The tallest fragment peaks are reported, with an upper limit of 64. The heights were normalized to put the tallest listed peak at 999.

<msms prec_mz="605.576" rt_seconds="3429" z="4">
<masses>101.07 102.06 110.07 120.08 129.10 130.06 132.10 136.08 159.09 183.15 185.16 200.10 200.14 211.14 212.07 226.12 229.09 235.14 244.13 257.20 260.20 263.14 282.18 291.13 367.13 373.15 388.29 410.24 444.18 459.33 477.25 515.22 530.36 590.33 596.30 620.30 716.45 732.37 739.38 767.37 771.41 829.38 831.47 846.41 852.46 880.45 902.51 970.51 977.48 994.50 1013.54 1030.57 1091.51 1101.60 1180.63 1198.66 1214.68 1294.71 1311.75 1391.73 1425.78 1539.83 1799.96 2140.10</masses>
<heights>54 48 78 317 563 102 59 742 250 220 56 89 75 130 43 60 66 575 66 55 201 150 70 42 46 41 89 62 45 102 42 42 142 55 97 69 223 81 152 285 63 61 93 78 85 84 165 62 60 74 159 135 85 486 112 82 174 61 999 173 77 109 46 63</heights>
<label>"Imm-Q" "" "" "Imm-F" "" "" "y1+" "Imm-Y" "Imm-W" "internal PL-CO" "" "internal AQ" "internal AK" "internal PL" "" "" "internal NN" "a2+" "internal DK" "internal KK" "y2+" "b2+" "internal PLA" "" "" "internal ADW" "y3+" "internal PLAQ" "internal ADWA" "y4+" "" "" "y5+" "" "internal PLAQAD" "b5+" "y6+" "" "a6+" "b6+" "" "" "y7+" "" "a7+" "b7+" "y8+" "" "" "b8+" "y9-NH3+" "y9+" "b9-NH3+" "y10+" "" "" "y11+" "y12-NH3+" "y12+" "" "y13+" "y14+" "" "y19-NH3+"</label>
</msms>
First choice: YVDKNFINNPLAQADWAAKKL (very high, 99%)
PTMs: none
Calculated mass: 2418.2696 Da
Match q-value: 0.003
Organism: Mus musculus
Precursor neutral mass: 2418.275 Da
Residues whose order the peaks leave open: Y1-V2, D3-N5

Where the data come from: Derived from Mus musculus. Proteolytic digestion was not part of the sample preparation. Recorded on Q Exactive.